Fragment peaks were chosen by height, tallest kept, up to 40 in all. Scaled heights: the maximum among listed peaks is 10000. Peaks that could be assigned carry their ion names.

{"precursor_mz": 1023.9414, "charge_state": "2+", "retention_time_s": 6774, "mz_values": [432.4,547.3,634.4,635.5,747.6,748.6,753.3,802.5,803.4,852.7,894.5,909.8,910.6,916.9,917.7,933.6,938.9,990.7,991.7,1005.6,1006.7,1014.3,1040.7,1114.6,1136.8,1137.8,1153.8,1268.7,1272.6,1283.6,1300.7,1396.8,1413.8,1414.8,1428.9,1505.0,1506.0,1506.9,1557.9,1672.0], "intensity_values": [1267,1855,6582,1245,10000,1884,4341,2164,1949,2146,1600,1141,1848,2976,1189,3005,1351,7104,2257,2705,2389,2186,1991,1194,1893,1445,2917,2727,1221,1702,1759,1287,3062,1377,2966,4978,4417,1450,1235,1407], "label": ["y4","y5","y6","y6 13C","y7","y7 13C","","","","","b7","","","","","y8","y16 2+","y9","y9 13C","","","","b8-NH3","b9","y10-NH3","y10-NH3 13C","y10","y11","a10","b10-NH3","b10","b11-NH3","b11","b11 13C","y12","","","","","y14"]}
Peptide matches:
  (+57.02)-NGFDQC(+57.02)DYGWLSDASVR (prob. 65%)
  NGFD(+57.02)QC(+57.02)DYGWLSDASVR (prob. 15%)
Too few site-determining ions to place the modification firmly.
Observed mass: 2045.868 Da

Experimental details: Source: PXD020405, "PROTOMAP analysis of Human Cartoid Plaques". Species: Homo sapiens. Sample conditions: material: carotid atherosclerotic plaque tissue; clinical group: carotid atherosclerosis; method: SDS-PAGE in-gel tryptic digest, label-free LC-MS/MS; fraction: gel band 1. Proteolysis: trypsin. The experiment used CID for fragmentation. Low-resolution MS/MS; allow 0.5 m/z on fragment masses.